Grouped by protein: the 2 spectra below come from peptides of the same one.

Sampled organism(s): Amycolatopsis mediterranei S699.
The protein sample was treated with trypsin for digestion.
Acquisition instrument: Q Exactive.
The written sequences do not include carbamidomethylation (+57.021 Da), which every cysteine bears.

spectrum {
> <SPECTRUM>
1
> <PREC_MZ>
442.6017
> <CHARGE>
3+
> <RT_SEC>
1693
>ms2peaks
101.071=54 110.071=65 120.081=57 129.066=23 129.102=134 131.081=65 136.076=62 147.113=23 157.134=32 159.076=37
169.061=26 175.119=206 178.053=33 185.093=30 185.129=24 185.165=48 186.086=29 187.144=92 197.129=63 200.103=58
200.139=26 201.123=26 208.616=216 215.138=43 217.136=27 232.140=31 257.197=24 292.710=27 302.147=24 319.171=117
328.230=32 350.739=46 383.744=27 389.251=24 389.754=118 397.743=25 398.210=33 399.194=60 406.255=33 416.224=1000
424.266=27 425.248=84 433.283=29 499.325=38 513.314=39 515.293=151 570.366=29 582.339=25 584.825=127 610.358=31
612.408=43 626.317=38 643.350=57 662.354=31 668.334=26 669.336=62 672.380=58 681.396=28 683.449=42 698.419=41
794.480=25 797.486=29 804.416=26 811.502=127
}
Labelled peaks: 175.119 (y1), 232.140 (y2), 319.171 (y3), 416.224 (y4), 208.616 (y4(2+)), 515.293 (y5), 643.350 (y6), 257.197 (b2), 129.102 (b2(2+)), 499.325 (b4), 612.408 (b5), 683.449 (b6), 811.502 (b7), 406.255 (b7(2+)), 302.147 (y3-NH3), 398.210 (y4-H2O), 399.194 (y4-NH3), 200.103 (y4-NH3(2+)), 794.480 (b7-NH3), 397.743 (b7-NH3(2+)), 157.134 (int. LA-CO), 185.093 (int. PS), 185.129 (int. LA), 197.129 (int. VP), 101.071 (Imm-Q)
Matches:
1. KKEILAQVPSGR 99%

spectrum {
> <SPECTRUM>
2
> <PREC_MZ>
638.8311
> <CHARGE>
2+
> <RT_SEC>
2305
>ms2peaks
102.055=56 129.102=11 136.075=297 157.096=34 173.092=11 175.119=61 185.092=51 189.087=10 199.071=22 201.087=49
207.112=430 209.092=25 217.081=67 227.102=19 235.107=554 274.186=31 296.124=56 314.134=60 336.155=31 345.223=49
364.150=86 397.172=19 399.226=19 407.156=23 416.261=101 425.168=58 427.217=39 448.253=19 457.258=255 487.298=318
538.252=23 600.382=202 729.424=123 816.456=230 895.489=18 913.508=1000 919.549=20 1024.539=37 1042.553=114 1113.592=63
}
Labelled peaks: 175.119 (y1), 274.186 (y2), 345.223 (y3), 416.261 (y4), 487.298 (y5), 600.382 (y6), 729.424 (y7), 816.456 (y8), 913.508 (y9), 457.258 (y9(2+)), 1042.553 (y10), 1113.592 (y11), 235.107 (b2), 364.150 (b3), 895.489 (y9-H2O), 448.253 (y9-H2O(2+)), 1024.539 (y10-H2O), 207.112 (a2), 336.155 (a3), 157.096 (int. PS-CO), 173.092 (int. AE-CO), 185.092 (int. PS), 189.087 (int. SE-CO), 199.071 (int. SE-H2O), 201.087 (int. AE), 209.092 (int. EP-H2O), 217.081 (int. SE), 227.102 (int. EP), 296.124 (int. EPS-H2O), 314.134 (int. EPS), 427.217 (int. PSEI), 102.055 (Imm-E), 136.075 (Imm-Y)
Matches:
1. YAEPSEIAAAVR 99%

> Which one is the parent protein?
3-oxoacyl-[acyl-carrier-protein] reductase (RAM_25155, A0A9R0UA44).

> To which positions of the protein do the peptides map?
KKEILAQVPSGR (186-197), YAEPSEIAAAVR (198-209).

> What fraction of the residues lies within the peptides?
24/234 residues (10%).